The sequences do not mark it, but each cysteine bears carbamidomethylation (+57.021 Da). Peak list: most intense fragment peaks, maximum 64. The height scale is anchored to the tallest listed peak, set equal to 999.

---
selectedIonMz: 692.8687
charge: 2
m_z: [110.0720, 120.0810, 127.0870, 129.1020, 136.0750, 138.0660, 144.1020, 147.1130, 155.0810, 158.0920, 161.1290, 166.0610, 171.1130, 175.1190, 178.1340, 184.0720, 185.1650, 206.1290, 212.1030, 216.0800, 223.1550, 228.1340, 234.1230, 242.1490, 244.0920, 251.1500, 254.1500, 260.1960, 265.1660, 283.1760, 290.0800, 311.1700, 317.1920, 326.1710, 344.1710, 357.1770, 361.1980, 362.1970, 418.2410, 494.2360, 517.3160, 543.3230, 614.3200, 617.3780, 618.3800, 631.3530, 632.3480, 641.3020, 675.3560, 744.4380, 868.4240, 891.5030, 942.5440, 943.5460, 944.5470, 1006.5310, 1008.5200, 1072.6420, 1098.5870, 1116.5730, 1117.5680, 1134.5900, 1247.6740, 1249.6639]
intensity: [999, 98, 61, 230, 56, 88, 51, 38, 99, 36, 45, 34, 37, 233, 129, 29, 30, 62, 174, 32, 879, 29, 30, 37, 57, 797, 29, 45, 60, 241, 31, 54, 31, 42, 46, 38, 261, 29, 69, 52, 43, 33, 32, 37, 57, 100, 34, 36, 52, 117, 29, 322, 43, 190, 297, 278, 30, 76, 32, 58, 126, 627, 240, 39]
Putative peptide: HLQDFLNVTAAR (99%)
Formula: C61H97N19O18; Precursor mass error: -2.2 ppm; Share of listed intensity explained: 67%; Backbone bonds with an ion: 10 of 11; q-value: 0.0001; Taxon: Neurospora crassa; Precursor neutral mass: 1383.723 Da; Residues whose order the peaks leave open: none
Fragment annotation: 110.0720 imm. H | 120.0810 imm. F | 158.0920 y1-NH3 | 175.1190 y1 | 223.1550 a2 | 228.1340 internal LN | 242.1490 internal LQ | 244.0920 internal QD | 251.1500 b2 | 317.1920 y3 | 357.1770 internal LQD | 361.1980 b3-H2O | 418.2410 y4 | 494.2360 b4 | 614.3200 y6-NH3 | 631.3530 y6 | 641.3020 b5 | 744.4380 y7 | 868.4240 b7 | 891.5030 y8 | 1006.5310 y9 | 1116.5730 y10-H2O | 1117.5680 y10-NH3 | 1134.5900 y10 | 1247.6740 y11

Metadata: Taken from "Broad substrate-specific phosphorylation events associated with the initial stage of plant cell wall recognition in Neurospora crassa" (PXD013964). The sample analysed here came from Neurospora crassa. Sample conditions: strain: FGSC 2489; genotype: wild type; medium: Vogel's salts, pre-grown on 2% sucrose; treatment: glucomannodextrins; dose: 2 mM; time: 2 minute. Proteins were digested with trypsin. Data acquired on Q Exactive.